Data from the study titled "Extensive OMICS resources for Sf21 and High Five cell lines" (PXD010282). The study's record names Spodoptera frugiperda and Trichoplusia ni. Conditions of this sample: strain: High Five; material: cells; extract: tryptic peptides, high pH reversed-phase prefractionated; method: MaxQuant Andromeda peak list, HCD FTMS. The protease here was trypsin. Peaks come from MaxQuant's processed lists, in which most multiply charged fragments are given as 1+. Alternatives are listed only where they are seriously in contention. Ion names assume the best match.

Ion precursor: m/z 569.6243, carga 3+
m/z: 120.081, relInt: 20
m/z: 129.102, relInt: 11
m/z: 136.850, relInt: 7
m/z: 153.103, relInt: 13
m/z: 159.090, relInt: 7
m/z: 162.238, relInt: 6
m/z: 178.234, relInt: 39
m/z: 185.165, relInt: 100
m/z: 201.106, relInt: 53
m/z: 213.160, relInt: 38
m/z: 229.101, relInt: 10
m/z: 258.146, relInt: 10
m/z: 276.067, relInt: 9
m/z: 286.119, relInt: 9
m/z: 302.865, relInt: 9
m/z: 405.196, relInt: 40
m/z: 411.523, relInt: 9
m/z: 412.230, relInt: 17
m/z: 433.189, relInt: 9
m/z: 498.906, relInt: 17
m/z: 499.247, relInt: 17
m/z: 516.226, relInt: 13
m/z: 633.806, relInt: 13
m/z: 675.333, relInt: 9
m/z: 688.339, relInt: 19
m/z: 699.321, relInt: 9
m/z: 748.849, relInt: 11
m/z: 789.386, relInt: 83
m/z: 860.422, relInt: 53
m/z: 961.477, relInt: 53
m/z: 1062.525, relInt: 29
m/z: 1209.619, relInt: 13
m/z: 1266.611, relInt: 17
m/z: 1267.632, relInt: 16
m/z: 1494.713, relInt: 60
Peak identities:
mz,ion
185.165,a2
789.386,y6
1494.713,y13
860.422,y7
961.477,y8
201.106,PM-CO internal
213.160,b2
1062.525,y9
120.081,imm. F
688.339,y5
412.230,y3
1266.611,y11
498.906,y13³⁺
633.806,y11²⁺
129.102,y1-H2O
229.101,PM internal
258.146,y2-NH3
433.189,PMGF internal
286.119,PMG internal
699.321,y12²⁺
Best hit: LVPMGFTTATEFHQK (very strong, 99%)
PTMs: none
Molecular formula: C78H119N19O22S
Calculated mass: 1705.8498 Da
Mass error: +0.8 ppm
Share of listed intensity explained: 74%
Neutral mass: 1705.851 Da
Order not shown by the fragments: L1-V2, G5-F6, E11-F12, H13-K15